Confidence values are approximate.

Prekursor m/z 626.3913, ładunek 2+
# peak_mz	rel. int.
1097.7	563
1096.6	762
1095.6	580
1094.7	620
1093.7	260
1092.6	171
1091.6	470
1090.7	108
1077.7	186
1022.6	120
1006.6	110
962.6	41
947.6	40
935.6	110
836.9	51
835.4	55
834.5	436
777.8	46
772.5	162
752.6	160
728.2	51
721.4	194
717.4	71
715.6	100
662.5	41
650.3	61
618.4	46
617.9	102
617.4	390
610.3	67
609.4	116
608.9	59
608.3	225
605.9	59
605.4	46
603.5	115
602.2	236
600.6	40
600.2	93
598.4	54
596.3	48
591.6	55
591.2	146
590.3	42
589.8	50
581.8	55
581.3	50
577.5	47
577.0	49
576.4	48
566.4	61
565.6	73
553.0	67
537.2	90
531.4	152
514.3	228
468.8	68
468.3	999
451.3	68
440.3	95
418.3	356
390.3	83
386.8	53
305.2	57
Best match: [TMTpro]-LIALGYAAR
Match confidence: confident
Modifications: a TMTpro tag on the N-terminus | Error: +0.7 ppm | Bonds covered: 8 of 8 | Protein match: Transcriptional regulator, MarR family (KY5_3610, A0A291QAQ1) | Organism: Streptomyces formicae | Order not shown by the fragments: none
Explained peaks: 537.2 is y5, 650.3 is y6, 721.4 is y7, 834.5 is y8, 418.3 is b1, 531.4 is b2, 715.6 is b4, 772.5 is b5, 935.6 is b6, 1006.6 is b7, 1077.7 is b8, 514.3 is b2-NH3, 390.3 is a1, 617.4 is prec-H2O 2+, 835.4 is y8 isotope

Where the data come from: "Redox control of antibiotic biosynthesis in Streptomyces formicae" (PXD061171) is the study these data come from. Species of origin: Streptomyces formicae. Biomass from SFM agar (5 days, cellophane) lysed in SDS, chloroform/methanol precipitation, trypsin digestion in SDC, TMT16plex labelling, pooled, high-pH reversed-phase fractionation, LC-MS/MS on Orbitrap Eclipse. Conditions of this sample: material: whole-cell biomass; medium: SFM agar; time: 5 days growth. The peptides result from digestion with trypsin. The measurements used Orbitrap Eclipse as the mass spectrometer and CID for fragmentation. Fragments were measured at unit resolution, so match them within 0.5 m/z.